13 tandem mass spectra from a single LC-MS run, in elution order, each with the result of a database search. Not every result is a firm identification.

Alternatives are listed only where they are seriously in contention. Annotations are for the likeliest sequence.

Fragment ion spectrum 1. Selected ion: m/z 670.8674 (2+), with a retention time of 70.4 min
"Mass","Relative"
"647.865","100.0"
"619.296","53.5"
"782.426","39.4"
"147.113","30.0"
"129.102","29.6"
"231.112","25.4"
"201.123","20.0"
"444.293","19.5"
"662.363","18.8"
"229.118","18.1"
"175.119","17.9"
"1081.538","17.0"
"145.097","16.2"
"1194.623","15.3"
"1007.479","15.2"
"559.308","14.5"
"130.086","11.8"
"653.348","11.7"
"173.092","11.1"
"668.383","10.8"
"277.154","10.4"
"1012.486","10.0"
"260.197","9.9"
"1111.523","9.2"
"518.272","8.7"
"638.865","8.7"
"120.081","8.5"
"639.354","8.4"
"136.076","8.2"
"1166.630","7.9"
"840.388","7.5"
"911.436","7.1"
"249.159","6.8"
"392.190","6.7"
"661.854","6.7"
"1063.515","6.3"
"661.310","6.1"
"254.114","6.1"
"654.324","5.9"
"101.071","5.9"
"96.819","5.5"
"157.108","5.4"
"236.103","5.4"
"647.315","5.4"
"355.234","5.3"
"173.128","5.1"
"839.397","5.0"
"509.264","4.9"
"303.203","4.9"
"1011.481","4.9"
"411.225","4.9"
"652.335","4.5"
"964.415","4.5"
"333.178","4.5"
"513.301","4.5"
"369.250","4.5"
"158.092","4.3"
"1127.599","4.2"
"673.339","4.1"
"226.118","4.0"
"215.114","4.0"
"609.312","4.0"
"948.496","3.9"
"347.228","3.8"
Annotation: y1 +K at 147.113 | y2 +I at 260.197 | y3 +S at 347.228 | y5 +PS[+27.9949] at 559.308 | b6 at 668.383 | b7 +N at 782.426 | b10 +PS[+27.9949]S at 1081.538 | b11 +I at 1194.623 | y1-H2O at 129.102 | y1-NH3 at 130.086 | a11 at 1166.630 | imm Q at 101.071
Proposed sequence: RIGQNVNPS[+27.9949]SIK [0.20]; alternatively RIGQNVNPSS[+27.9949]IK [0.15]; alternatively another sequence or form [0.65]
Same sequence; the site is what is uncertain.

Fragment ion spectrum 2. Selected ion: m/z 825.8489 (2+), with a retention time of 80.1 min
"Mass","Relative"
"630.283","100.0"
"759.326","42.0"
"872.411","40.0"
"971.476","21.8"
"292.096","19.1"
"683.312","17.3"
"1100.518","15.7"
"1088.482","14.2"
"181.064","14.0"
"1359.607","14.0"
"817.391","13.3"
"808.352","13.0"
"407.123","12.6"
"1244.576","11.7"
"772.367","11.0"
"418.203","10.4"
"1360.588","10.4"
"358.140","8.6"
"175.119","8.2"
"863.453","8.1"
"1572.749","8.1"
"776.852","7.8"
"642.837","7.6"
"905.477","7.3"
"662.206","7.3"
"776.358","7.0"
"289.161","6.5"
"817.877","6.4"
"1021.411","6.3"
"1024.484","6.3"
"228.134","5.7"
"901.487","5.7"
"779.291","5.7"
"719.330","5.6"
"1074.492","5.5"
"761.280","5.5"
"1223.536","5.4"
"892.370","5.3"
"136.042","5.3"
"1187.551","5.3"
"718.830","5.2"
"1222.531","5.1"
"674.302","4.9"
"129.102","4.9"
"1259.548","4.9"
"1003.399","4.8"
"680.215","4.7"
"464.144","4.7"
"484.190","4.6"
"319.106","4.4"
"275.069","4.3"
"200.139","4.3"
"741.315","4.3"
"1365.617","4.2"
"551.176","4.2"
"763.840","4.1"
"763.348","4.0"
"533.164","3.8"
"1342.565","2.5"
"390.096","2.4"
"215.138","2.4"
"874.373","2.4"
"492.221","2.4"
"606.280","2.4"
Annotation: y1 +R at 175.119 | y2 +N at 289.161 | y3 +E at 418.203 | y5 +PD at 630.283 | y6 +E at 759.326 | y7 +L at 872.411 | y8 +V at 971.476 | y9 +E at 1100.518 | y10 +S at 1187.551 | y11 +G at 1244.576 | y12 +D at 1359.607 | b2 +M[+31.9898]Q at 292.096 | b3 +D at 407.123 | b4 +G at 464.144 | b5 +S at 551.176 | b6 +E at 680.215 | b7 +V at 779.291 | b8 +L at 892.370 | b9 +E at 1021.411 | y6-H2O at 741.315 | y12-NH3 at 1342.565 | b2-NH3 at 275.069 | b3-NH3 at 390.096 | b5-H2O at 533.164 | b6-H2O at 662.206 | b7-H2O at 761.280 | b9-H2O at 1003.399 | a1 at 136.042
Proposed sequence: M[+31.9898]QDGSEVLEPDENR [0.90]
Mass error: -0.4 ppm

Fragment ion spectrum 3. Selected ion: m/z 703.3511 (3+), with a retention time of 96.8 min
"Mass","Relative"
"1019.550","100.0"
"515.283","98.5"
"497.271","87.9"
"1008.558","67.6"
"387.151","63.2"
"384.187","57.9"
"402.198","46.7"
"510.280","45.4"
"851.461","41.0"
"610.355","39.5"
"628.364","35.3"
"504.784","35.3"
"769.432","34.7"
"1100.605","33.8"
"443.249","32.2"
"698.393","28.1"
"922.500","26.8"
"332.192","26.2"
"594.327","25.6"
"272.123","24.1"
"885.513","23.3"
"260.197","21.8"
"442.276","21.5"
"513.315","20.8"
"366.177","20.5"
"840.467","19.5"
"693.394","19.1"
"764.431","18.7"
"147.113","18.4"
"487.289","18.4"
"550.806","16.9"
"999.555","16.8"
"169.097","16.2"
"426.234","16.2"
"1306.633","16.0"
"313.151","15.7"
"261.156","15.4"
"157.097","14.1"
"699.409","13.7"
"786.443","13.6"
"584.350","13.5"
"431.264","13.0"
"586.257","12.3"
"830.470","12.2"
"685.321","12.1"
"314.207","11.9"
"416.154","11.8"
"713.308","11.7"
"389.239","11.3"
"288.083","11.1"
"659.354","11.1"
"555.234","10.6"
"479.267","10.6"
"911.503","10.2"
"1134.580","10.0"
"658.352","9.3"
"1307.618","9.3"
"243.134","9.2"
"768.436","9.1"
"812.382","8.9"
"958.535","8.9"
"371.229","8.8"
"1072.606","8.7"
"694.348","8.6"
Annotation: y1 +K at 147.113 | y2 +I at 260.197 | y7 at 830.470 | y8 +Q at 958.535 | b3 +YDH at 416.154 | b5 +VA at 586.257 | b6 +V at 685.321
Proposed sequence: YDHVAVGTGTM[+15.9949]QQNQSLIK isolated at M+2 [0.75]; alternatively another sequence or form [0.25]

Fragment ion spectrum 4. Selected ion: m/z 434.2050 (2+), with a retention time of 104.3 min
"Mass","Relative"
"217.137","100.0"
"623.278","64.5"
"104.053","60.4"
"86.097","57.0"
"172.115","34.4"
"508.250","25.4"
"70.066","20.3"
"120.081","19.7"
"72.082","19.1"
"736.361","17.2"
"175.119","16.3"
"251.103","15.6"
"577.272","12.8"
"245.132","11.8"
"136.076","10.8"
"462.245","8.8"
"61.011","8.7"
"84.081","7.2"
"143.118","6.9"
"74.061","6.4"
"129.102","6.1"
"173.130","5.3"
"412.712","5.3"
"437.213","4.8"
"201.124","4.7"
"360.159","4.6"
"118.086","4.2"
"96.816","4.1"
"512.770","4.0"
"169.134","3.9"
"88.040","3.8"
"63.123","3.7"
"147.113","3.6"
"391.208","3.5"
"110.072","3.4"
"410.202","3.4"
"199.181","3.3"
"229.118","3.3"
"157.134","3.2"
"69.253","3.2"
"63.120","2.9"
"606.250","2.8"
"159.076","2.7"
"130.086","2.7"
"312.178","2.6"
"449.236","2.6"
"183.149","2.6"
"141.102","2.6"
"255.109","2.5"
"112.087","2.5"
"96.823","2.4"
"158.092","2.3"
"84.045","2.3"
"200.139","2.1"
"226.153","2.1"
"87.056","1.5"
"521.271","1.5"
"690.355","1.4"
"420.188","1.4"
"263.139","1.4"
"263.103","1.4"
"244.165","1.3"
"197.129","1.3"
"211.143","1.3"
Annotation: y1 +R at 175.119 | y3 +FS[+27.9949] at 437.213 | y4 +A at 508.250 | y5 +D at 623.278 | y6 +L at 736.361 | b2 +ML at 245.132 | b3 +D at 360.159 | y1-NH3 at 158.092 | y3-NH3 at 420.188 | y5-NH3 at 606.250 | a2 at 217.137 | internal LD-CO at 201.124 | internal LD at 229.118 | internal FS[+27.9949] at 263.103 | imm L/I at 86.097 | imm D at 88.040 | imm M at 104.053 | imm R-NH3 at 112.087 | imm F at 120.081
Proposed sequence: MLDAFS[+27.9949]R [0.90]
Mass error: -0.2 ppm

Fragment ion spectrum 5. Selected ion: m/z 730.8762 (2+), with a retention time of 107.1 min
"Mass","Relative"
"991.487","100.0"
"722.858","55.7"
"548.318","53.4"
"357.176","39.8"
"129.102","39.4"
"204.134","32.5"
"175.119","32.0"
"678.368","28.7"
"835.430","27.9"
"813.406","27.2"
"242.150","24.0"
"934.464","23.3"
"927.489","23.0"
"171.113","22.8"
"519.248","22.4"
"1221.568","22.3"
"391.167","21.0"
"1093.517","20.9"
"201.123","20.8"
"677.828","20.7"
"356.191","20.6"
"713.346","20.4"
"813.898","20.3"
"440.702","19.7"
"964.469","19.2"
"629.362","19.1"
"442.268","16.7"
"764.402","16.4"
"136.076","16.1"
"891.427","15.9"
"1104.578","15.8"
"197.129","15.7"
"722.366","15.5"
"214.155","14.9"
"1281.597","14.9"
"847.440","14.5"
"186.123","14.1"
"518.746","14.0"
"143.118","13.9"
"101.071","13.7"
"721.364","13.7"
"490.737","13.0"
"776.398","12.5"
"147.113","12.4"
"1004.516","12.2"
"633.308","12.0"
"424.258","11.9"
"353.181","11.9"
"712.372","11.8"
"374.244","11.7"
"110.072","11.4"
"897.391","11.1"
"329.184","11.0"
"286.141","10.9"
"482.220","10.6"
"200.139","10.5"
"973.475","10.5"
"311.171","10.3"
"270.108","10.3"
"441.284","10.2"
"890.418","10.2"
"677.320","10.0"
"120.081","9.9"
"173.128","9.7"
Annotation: y1 +K at 147.113 | y2 +G at 204.134 | y4 +GL at 374.244 | y7 +GPT at 629.362 | y8 +M[+15.9949] at 776.398 | y9 +A at 847.440 | y10 +S at 934.464 | y11 +G at 991.487 | y12 +I at 1104.578 | b2 +LG at 171.113 | b3 +A at 242.150 | b4 +N[+0.9840] at 357.176 | y1-H2O at 129.102 | y2-H2O at 186.123 | y11-CH4SO at 927.489 | y11-H2O at 973.475 | a2 at 143.118 | a3 at 214.155 | a4 at 329.184 | precursor-NH3^2 at 722.366 | internal N[+0.9840]IG at 286.141
Proposed sequence: LGAN[+0.9840]IGSAM[+15.9949]GPTGLGK [0.95]
Mass error: +2.6 ppm

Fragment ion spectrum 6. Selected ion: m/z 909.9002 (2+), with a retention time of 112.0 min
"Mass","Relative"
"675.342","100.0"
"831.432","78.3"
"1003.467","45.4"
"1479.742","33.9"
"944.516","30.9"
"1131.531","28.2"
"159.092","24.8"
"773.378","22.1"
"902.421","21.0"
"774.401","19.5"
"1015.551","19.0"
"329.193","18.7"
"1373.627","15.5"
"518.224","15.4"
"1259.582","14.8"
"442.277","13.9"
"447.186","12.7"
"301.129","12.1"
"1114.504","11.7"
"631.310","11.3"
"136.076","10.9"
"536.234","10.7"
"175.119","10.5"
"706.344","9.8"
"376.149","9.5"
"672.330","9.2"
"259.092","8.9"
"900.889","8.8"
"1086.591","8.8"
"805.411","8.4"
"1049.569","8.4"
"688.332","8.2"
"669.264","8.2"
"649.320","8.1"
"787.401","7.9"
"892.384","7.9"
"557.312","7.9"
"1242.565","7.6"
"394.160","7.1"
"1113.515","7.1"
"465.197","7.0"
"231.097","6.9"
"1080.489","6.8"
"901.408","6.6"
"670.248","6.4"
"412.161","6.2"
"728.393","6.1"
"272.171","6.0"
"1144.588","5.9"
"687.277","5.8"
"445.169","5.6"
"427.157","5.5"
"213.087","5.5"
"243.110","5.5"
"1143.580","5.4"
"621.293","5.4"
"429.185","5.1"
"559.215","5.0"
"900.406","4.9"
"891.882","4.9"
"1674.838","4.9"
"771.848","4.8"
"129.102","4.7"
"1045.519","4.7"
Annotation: y1 +R at 175.119 | y2 +P at 272.171 | y3 +G at 329.193 | y4 +L at 442.277 | y6 +DD at 672.330 | y7 +T at 773.378 | y8 +E at 902.421 | y9 +T at 1003.467 | y10 +Q at 1131.531 | y11 +Q at 1259.582 | y12 +N at 1373.627 | b2 +EE at 259.092 | b3 +W at 445.169 | b4 +N at 559.215 | b5 +Q at 687.277 | y10-H2O at 1113.515 | y10-NH3 at 1114.504 | y11-NH3 at 1242.565 | y11-H2O^2 at 621.293 | y13-NH3^2 at 771.848 | b3-H2O at 427.157 | b5-H2O at 669.264 | b5-NH3 at 670.248 | a2 at 231.097 | precursor-NH3^2 at 900.889 | internal WNQ at 429.185 | imm W at 159.092
Proposed sequence: EEWNQQTETDDLGPR isolated at M+1 [0.99]

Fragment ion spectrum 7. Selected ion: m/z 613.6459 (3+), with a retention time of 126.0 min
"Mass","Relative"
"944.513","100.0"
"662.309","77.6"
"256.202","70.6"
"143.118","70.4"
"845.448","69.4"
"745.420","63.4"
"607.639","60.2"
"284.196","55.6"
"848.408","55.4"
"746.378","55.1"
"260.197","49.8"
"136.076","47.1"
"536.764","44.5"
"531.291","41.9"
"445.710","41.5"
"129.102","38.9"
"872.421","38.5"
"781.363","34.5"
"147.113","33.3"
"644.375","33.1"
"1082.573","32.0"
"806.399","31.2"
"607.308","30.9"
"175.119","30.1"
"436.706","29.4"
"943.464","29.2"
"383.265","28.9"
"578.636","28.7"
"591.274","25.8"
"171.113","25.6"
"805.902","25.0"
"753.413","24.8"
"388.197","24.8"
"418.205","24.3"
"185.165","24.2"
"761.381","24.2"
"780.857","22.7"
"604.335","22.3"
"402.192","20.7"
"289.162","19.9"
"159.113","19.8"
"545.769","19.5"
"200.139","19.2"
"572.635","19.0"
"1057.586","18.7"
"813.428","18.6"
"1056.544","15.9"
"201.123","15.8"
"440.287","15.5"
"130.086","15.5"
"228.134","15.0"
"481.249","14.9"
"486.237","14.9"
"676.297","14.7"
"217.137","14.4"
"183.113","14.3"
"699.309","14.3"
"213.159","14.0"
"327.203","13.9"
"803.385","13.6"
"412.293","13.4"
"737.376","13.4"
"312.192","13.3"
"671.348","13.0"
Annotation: y1 +K at 147.113 | y2 +L at 260.197 | y12^2 at 737.376 | y13^2 +H at 805.902 | b2 +QV at 228.134 | b7 at 848.408 | y1-H2O at 129.102 | y1-NH3 at 130.086 | y7-NH3 at 845.448 | y11-NH3^2 at 671.348 | b13-H2O^2 at 780.857 | b13-NH3^2 at 781.363 | a2 at 200.139 | precursor-H2O^3 at 607.308 | precursor-NH3^3 at 607.639 | y13^2 isotope at 806.399
Proposed sequence: QVHDRPDQTWSLDLK isolated at M+1 [0.70]; alternatively another sequence or form [0.30]

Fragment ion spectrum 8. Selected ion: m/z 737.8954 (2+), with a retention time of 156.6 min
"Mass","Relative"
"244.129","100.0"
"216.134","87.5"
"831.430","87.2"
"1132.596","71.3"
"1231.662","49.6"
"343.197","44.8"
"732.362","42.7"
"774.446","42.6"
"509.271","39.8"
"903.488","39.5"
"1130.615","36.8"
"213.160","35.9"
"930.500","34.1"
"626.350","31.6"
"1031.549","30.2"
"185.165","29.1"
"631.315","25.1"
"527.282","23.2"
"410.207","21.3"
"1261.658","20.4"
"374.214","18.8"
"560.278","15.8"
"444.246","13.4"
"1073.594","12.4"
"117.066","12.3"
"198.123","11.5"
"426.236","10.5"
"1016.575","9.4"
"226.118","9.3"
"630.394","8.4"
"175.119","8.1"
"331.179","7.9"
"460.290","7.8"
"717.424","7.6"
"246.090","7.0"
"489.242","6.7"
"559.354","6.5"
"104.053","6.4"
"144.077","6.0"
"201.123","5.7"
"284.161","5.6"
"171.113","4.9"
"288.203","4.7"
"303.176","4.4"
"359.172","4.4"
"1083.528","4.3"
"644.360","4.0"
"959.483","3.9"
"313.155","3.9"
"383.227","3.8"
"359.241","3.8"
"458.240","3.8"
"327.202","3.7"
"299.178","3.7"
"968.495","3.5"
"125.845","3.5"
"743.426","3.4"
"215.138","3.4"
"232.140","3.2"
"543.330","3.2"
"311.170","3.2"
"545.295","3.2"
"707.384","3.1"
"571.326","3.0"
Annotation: y1 +R at 175.119 | y2 +G at 232.140 | y3 +A at 303.176 | y4 +A at 374.214 | y5 +D at 489.242 | y6 +A at 560.278 | y7 +A at 631.315 | y8 +T at 732.362 | y9 +V at 831.430 | y10 +V at 930.500 | y11 +T at 1031.549 | y12 +T at 1132.596 | y13 +V at 1231.662 | b2 +[+57.0215]-SV at 244.129 | b3 +V at 343.197 | b4 +T at 444.246 | b5 +T at 545.295 | b6 +V at 644.360 | b7 +V at 743.426 | b2-H2O at 226.118 | b4-H2O at 426.236 | b5-H2O at 527.282 | b6-H2O at 626.350 | a1 at 117.066 | a2 at 216.134 | internal VT at 201.123
Proposed sequence: [+57.0215]-SVVTTVVTAADAAGR [0.65]; alternatively another sequence or form [0.35]

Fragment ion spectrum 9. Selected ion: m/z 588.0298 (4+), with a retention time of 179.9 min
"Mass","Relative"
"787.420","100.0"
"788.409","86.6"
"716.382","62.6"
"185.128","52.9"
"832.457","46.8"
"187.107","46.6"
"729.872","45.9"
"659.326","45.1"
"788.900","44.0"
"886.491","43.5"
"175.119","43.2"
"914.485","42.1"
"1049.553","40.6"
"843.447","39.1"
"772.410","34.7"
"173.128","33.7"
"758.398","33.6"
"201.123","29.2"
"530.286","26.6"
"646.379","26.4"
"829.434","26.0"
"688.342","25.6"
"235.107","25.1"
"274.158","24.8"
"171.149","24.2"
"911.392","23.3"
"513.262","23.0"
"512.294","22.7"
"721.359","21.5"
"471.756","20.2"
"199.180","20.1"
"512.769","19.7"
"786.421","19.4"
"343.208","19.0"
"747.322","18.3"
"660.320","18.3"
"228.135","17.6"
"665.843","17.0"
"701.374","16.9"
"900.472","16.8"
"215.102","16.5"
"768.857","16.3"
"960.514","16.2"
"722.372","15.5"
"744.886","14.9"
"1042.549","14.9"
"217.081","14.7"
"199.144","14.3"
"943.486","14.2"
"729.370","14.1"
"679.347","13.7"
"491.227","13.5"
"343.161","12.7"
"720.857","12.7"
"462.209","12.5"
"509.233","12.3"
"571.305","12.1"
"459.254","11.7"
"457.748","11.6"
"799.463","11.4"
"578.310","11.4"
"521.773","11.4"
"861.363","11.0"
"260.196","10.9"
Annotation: y1 +R at 175.119 | y3 +HF at 459.254 | y4 +A at 530.286 | y5 +E at 659.326 | y6 +I at 772.410 | y7 +A at 843.447 | y8 +A at 914.485 | y8^2 at 457.748 | y9 +Q at 1042.549 | y9^2 at 521.773 | y10^2 +V at 571.305 | y12^2 +SE at 679.347 | b4 at 462.209 | b7 +PGM at 747.322 | b8 +N at 861.363 | y4-NH3 at 513.262 | y9-H2O^2 at 512.769
Proposed sequence: GM[+15.9949]TRPGMNESEVQAAIEAHFR isolated at M+2 [0.60]; alternatively GMTRPGM[+15.9949]NESEVQAAIEAHFR isolated at M+2 [0.25]; alternatively GMTRP[+15.9949]GMNESEVQAAIEAHFR isolated at M+2 [0.10]
Same sequence; the site is what is uncertain.

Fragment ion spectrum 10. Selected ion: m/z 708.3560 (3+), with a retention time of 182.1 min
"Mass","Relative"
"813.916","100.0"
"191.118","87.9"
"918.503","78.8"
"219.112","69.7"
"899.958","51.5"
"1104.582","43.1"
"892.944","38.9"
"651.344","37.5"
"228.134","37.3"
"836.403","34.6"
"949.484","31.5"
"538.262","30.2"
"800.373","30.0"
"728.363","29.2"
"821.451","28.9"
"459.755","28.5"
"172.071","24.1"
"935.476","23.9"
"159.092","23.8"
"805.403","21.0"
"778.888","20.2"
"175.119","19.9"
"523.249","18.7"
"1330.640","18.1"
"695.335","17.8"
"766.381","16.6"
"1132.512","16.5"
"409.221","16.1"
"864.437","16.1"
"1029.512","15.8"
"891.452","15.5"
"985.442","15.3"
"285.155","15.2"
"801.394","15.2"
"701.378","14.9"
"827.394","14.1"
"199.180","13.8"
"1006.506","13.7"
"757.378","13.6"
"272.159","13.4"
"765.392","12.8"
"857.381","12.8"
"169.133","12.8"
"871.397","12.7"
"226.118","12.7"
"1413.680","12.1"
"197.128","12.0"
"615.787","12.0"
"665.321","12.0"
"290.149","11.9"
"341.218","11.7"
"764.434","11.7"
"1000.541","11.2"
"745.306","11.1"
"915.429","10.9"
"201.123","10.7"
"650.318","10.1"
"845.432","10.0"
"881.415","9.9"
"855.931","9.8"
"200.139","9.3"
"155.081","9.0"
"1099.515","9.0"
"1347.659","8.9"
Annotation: y1 +R at 175.119 | y6 at 701.378 | y8 +GS at 845.432 | y13-NH3^2 at 650.318 | y14-H2O at 1413.680 | a2 at 199.180
Proposed sequence: LLEEGFDVVSADGSPNMLAR isolated at M+3 [0.50]; alternatively another sequence or form [0.50]

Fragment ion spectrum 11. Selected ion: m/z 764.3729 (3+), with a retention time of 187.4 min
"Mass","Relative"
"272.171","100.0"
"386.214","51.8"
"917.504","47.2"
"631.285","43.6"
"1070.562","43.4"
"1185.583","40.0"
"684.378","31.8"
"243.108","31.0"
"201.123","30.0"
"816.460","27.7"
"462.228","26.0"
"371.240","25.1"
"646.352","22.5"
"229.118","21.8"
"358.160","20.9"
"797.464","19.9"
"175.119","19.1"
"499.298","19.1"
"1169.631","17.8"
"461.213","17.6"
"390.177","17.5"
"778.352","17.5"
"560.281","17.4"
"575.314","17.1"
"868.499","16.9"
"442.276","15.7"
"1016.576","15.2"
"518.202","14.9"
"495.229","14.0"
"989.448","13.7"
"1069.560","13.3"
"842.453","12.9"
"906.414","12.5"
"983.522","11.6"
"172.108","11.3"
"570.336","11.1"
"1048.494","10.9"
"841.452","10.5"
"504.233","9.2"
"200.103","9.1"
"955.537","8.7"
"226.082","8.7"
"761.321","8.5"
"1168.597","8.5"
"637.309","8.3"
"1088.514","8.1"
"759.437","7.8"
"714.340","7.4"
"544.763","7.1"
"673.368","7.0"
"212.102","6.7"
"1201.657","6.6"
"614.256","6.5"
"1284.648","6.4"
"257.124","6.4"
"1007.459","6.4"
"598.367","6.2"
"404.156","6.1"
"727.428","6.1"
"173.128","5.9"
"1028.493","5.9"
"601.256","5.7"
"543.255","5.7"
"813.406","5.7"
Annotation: y1 +R at 175.119 | y2 +P at 272.171 | y3 +V at 371.240 | y4 +A at 442.276 | y5 +Q at 570.336 | y6 +N at 684.378 | y7 +L at 797.464 | y8 +A at 868.499 | y9 +D at 983.522 | y10 +S at 1070.562 | y11 +D at 1185.583 | y12 +V at 1284.648 | b2 +[+57.0215]-AA at 200.103 | b3 +G at 257.124 | b4 +M[+15.9949] at 404.156 | b5 +N at 518.202 | b6 +L at 631.285 | b7 +F at 778.352 | b8 +Q at 906.414 | b9 +T at 1007.459 | b6-NH3 at 614.256 | b7-NH3 at 761.321 | b9-H2O at 989.448 | b10-H2O at 1088.514 | a2 at 172.108 | internal TV-CO at 173.128 | internal TV at 201.123 | internal NQ at 243.108
Proposed sequence: [+57.0215]-AAGM[+15.9949]NLFQTVDSDALNQAVPR [0.60]; alternatively another sequence or form [0.40]

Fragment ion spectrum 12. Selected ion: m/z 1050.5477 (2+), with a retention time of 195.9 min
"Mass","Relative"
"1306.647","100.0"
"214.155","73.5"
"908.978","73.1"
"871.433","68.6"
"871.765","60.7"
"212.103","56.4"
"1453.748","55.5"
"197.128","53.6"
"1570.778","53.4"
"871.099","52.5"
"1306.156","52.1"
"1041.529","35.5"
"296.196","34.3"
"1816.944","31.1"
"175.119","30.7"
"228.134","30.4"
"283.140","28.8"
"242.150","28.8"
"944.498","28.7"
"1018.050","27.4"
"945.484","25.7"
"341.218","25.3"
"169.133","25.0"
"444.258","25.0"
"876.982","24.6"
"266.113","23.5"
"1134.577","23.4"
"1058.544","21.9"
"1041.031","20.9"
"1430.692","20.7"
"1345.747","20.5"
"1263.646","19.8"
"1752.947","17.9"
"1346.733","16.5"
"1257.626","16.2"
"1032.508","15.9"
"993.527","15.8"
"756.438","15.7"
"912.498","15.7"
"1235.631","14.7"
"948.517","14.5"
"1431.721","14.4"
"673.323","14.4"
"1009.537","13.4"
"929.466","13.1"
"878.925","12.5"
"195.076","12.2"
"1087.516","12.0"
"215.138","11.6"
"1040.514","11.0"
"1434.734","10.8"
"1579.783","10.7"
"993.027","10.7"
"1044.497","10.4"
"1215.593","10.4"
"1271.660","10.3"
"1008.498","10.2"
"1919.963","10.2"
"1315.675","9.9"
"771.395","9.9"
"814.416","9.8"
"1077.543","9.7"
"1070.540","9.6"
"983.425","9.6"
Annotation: y12 at 1345.747 | y17 at 1816.944 | y17^2 at 908.978 | y18^2 +A at 944.498 | y19^2 +P at 993.027 | b2 +NP at 212.103 | b3 +A at 283.140 | b14 at 1453.748 | y17-CH4SO at 1752.947 | y17-CH4SO^2 at 876.982 | y18-CH4SO^2 at 912.498 | b2-NH3 at 195.076 | b3-NH3 at 266.113 | precursor-CH4SO^2 at 1018.050 | precursor-H2O^2 at 1041.031 | precursor-NH3^2 at 1041.529 | internal GLG at 228.134 | y19^2 isotope at 993.527
Proposed sequence: NPAPGLGM[+15.9949]PVFDKLEADLAK isolated at M+1 [0.50]; alternatively NPAP[+15.9949]GLGMPVFDKLEADLAK isolated at M+1 [0.10]; alternatively another sequence or form [0.40]
Same sequence; the site is what is uncertain.

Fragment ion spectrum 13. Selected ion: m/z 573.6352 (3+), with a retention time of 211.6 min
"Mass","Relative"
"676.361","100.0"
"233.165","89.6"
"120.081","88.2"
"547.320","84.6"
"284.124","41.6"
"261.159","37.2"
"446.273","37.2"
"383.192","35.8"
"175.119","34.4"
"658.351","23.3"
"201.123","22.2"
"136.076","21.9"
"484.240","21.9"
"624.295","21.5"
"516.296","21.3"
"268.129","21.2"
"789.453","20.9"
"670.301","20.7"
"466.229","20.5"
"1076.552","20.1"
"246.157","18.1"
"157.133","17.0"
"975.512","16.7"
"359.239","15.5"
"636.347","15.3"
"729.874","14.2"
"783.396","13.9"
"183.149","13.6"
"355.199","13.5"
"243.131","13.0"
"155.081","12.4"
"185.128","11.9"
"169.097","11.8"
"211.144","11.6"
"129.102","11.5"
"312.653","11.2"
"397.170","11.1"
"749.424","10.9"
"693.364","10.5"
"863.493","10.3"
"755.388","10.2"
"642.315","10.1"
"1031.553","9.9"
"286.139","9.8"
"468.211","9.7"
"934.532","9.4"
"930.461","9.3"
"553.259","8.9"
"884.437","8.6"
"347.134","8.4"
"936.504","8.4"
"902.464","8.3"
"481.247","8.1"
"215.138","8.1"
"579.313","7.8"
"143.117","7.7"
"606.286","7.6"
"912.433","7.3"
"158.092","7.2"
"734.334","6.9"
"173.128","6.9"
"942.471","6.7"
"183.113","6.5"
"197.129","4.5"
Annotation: y1 +R at 175.119 | y2 +A at 246.157 | y3 +L at 359.239 | y4 +S at 446.273 | y5 +T at 547.320 | y6 +E at 676.361 | y7 +I at 789.453 | y9 +S[+27.9949]A at 975.512 | y10 +T at 1076.552 | y14^2 at 729.874 | b2 +FL at 261.159 | b9 at 930.461 | y1-NH3 at 158.092 | y6-H2O at 658.351 | y11-H2O^2 at 579.313 | b9-H2O at 912.433 | a2 at 233.165 | a9 at 902.464 | internal PG at 155.081 | internal AI-CO at 157.133 | internal VT-CO at 173.128 | internal VT-H2O at 183.113 | internal LP-CO at 183.149 | internal AI at 185.128 | internal VT at 201.123 | internal LP at 211.144 | internal GEV-H2O at 268.129 | internal PGE at 284.124 | internal GEV at 286.139 | internal PGEV at 383.192 | internal PGEVT at 484.240 | imm F at 120.081
Proposed sequence: FLPGEVTS[+27.9949]AIETSLAR [0.85]; alternatively another sequence or form [0.15]
Mass error: -2.8 ppm

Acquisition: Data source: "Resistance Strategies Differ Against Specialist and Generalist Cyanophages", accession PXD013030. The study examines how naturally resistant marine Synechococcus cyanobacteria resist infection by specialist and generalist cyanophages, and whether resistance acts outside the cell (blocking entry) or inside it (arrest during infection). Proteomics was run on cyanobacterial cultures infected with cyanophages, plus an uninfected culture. The enzyme used for digestion was trypsin. Instrument = Q Exactive; fragmentation = HCD.